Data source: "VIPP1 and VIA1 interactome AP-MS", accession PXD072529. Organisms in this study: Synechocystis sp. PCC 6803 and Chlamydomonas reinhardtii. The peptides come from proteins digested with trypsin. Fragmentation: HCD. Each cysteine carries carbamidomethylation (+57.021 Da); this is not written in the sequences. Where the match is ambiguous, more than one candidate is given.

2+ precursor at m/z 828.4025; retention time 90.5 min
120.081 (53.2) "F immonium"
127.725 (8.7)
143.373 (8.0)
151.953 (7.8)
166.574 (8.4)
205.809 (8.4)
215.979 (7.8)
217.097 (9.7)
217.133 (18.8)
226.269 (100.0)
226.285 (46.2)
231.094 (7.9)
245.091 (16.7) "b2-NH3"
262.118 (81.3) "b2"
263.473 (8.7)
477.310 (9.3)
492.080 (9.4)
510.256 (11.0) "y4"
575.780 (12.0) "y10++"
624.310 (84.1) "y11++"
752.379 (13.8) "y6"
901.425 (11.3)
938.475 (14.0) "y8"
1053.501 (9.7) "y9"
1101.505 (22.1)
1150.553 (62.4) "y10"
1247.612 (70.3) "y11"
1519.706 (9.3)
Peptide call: FNFPPDSVELYAEK
ID confidence: 0.99
Alternative assignments: none in contention
Calculated mass: 1654.7879 Da
Protein match: 40S ribosomal protein S3 (CHLRE_02g102250v5, A0A2K3E2C7)
Protein's organism: Chlamydomonas reinhardtii
Precursor neutral mass: 1654.790 Da